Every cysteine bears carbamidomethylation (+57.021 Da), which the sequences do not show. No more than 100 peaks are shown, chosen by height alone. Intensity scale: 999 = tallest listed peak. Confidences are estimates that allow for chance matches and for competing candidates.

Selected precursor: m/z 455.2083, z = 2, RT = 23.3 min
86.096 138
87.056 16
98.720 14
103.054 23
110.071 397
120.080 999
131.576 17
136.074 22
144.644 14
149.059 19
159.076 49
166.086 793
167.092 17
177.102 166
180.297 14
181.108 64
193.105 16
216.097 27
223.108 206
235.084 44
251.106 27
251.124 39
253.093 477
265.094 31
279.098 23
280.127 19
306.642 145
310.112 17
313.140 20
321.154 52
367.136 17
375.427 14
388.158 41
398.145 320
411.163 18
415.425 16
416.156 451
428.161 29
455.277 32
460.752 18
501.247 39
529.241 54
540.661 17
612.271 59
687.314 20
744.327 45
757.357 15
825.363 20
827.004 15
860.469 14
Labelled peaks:
86.096: imm L/I
110.071: imm H
120.080: imm F
136.074: imm Y
159.076: internal-TG
166.086: y1
216.097: internal-TGG
223.108: y2
235.084: b2-H2O
253.093: b2
279.098: internal-DY
280.127: y3
306.642: b5-H2O++
388.158: a3
398.145: b3-H2O
416.156: b3
501.247: a4
529.241: b4
612.271: b5-H2O
687.314: b6
744.327: b7
Best hit: HDYLTGGF
How sure: 99%
Mods: none
Calculated monoisotopic mass: 908.4028 Da
Precursor error: -0.9 ppm
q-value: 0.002
Neutral mass: 908.402 Da

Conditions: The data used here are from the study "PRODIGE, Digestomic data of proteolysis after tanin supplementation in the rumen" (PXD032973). Sample source (organism): Medicago x varia. Data were acquired on peptides that had not been treated with a protease.